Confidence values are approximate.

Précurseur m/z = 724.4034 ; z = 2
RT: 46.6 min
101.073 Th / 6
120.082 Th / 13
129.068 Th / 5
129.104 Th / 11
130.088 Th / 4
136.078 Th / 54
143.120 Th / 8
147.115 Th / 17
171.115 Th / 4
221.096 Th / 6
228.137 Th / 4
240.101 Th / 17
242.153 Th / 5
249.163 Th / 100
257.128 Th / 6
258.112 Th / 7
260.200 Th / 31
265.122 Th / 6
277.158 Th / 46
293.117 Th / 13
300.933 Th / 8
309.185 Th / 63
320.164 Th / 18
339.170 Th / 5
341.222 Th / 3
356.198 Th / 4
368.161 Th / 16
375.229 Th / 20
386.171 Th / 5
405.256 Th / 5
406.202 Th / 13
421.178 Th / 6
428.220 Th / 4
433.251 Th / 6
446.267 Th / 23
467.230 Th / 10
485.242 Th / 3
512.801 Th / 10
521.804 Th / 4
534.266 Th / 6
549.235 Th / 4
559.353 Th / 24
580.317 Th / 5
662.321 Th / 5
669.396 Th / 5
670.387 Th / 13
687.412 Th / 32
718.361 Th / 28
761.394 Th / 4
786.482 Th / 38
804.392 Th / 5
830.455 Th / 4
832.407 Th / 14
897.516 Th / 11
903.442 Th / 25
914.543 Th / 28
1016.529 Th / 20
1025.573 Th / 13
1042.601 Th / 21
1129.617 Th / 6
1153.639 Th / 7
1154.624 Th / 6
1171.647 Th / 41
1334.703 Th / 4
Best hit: LYEQQVQLADLK
Confidence in the match: 0.99
Theoretical neutral mass: 1446.7718 Da | Mass error: +14.1 ppm | Intensity explained: 73% | Protein match: Cell shape-determining protein MreC (mreC, A0AAW9K013) | Taxon: Carnobacterium maltaromaticum | Measured neutral mass: 1446.792 Da
Interpreted peaks: 101.073 -> immonium Q; 129.104 -> y1-H2O; 130.088 -> y1-NH3; 136.078 -> immonium Y; 147.115 -> y1; 228.137 -> internal QV; 240.101 -> internal EQ-H2O; 242.153 -> internal QL; 249.163 -> a2; 257.128 -> internal QQ; 258.112 -> internal EQ; 260.200 -> y2; 265.122 -> internal YE-CO; 277.158 -> b2; 293.117 -> internal YE; 341.222 -> internal VQL; 356.198 -> internal QQV; 368.161 -> internal EQQ-H2O; 375.229 -> y3; 386.171 -> internal EQQ; 406.202 -> b3; 421.178 -> internal YEQ; 428.220 -> internal QLAD; 446.267 -> y4; 485.242 -> internal EQQV; 512.801 -> y9-H2O(2+); 521.804 -> y9(2+); 534.266 -> b4; 549.235 -> internal YEQQ; 559.353 -> y5; 662.321 -> b5; 669.396 -> y6-H2O; 670.387 -> y6-NH3; 687.412 -> y6; 761.394 -> b6; 786.482 -> y7; 897.516 -> y8-NH3; 914.543 -> y8; 1025.573 -> y9-NH3; 1042.601 -> y9; 1153.639 -> y10-H2O; 1154.624 -> y10-NH3; 1171.647 -> y10; 1334.703 -> y11
Probable co-eluting peptide: YGVIIANPPYGER (2+, m/z 724.89): 221.096 -> b2; 320.164 -> b3; 433.251 -> b4; 718.361 -> y6; 832.407 -> y7; 903.442 -> y8; 1016.529 -> y9; 1129.617 -> y10

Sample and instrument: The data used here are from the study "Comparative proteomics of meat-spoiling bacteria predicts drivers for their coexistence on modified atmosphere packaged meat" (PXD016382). Sample details: material: bacterial cells; medium: meat simulation medium; time: exponential growth phase. The proteins were cleaved with trypsin. Fragment spectra were generated by HCD and measured on Q Exactive HF-X.